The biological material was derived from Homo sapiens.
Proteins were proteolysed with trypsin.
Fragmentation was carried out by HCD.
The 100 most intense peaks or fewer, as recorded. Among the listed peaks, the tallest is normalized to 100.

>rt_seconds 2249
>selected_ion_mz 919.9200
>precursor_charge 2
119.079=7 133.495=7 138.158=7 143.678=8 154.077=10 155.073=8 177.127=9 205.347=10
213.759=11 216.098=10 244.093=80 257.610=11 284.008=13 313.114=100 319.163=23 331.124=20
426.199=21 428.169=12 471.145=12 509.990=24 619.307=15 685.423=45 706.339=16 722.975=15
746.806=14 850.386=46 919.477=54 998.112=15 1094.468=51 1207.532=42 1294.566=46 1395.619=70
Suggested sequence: NESITSLDEGSSGGSVGN(+0.98)K
Chance of being right: 0.99
PTMs: deamidation on N18
Chemical formula: C72H119N21O35
Matched intensity: 65%
Bond coverage: 10 of 18
Organism: Homo sapiens
Measured neutral mass: 1837.825 Da
Fragment ions:
- b3-H2O, 313.114
- b2, 244.093
- y15, 1395.619
- y12, 1094.468
- y10, 850.386
- y14, 1294.566
- y13, 1207.532
- y3, 319.163
- b4-H2O, 426.199
- b3, 331.124
- y8, 706.339
- y7, 619.307
- a2, 216.098